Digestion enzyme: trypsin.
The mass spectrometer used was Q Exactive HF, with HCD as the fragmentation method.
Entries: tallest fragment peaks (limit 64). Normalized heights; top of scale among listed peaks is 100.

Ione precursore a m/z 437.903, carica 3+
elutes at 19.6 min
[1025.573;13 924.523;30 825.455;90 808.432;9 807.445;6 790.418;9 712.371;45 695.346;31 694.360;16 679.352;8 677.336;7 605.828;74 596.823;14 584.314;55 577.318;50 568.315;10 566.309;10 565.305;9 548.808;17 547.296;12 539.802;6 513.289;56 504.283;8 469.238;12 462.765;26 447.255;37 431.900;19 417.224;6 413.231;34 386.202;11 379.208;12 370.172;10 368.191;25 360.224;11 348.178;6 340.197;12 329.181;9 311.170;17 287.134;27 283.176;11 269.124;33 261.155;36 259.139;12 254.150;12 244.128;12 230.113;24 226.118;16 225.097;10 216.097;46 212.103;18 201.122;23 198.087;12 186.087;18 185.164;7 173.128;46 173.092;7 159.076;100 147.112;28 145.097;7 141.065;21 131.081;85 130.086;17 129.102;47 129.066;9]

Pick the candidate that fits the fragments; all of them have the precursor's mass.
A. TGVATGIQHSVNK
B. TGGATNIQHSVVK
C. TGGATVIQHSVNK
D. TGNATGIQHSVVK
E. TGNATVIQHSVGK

Candidate C.

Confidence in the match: secure, 99%
Peak assignments:
- 159.076: b2
- 825.455: y7
- 131.081: y2²⁺
- 605.828: y12²⁺
- 513.289: y9²⁺
- 584.314: y5
- 577.318: y11²⁺
- 129.102: y1-H2O
- 216.097: b3
- 173.128: int(TV-CO)
- 712.371: y6
- 447.255: y4
- 261.155: y2
- 413.231: y7²⁺
- 269.124: b4-H2O
- 695.346: y6-NH3
- 924.523: y8
- 147.112: y1
- 287.134: b4
- 462.765: y8²⁺
- 230.113: int(GAT)
- 201.122: int(TV)
- 141.065: b2-H2O
- 431.900: prec-H2O³⁺
- 212.103: int(GAT-H2O)
- 186.087: int(GGA)
- 548.808: y10²⁺
- 130.086: y1-NH3
- 694.360: y6-H2O
- 596.823: y12-H2O²⁺
- 1025.573: y9
- 469.238: b6-H2O
- 259.139: a4
- 379.208: int(IQH)
- 198.087: b3-H2O
- 244.128: y2-NH3
- 360.224: y3
- 225.097: int(HS)
- 568.315: y11-H2O²⁺
- 370.172: b5-H2O
- 329.181: int(GATV)
- 808.432: y7-NH3
- 129.066: int(GA)
- 504.283: y9-H2O²⁺
- 145.097: int(AT-CO)
- 173.092: int(AT)
- 348.178: y6-NH3²⁺
- 539.802: y10-H2O²⁺
- 807.445: y7-H2O